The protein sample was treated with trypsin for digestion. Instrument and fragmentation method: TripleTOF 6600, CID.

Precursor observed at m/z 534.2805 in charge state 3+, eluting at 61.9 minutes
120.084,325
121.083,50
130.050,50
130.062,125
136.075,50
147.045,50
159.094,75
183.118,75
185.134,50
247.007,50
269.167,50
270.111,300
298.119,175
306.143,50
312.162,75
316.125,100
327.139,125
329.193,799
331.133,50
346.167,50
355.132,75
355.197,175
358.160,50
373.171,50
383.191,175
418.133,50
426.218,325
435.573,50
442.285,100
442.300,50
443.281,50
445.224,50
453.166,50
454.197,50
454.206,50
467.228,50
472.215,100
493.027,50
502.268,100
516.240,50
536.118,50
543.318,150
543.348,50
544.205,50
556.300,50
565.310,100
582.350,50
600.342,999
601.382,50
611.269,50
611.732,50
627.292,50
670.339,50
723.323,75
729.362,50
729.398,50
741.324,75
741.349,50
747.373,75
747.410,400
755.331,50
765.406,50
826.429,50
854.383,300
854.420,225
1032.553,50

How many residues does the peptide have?
15 amino acid residues.

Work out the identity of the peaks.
[(329.19, "y3 +PGR"), (442.29, "y4 +L"), (543.32, "y5 +T"), (600.34, "y6 +G"), (747.41, "y7 +F"), (1032.55, "y10 +GDL"), (565.31, "y11++ +P"), (316.13, "b2 +EW"), (472.22, "b4 +GV"), (741.32, "b7 +PGD"), (854.42, "b8 +L"), (312.16, "y3-NH3"), (729.40, "y7-H2O"), (556.30, "y11-H2O++"), (298.12, "b2-H2O"), (454.21, "b4-H2O"), (723.32, "b7-H2O"), (306.14, "internal FGT"), (383.19, "internal PGDL"), (159.09, "immonium W")]

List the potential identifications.
EWGVPGDLFGTLPGR
Match confidence: 99%